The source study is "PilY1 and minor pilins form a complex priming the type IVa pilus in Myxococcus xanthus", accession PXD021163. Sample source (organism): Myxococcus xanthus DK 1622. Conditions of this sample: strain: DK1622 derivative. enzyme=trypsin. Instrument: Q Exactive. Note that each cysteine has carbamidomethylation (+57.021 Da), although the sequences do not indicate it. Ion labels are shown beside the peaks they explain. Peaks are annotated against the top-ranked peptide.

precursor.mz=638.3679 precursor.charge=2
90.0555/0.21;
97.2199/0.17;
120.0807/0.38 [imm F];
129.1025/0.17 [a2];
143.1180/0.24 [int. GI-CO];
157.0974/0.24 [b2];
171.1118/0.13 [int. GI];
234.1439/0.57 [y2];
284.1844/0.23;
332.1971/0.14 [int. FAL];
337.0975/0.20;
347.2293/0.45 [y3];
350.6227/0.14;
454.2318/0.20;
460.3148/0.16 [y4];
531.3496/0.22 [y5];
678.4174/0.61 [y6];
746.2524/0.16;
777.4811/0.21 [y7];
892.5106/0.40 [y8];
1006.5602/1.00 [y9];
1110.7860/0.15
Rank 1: VGINDVFALLSK [almost certain, 99%]
Chemical formula: C59H98N14O17
Calculated mass: 1274.7234 Da
Bonds covered: 9 of 11
Protein's organism: Myxococcus xanthus
Observed mass: 1274.721 Da
Order not shown by the fragments: V1-G2, S11-K12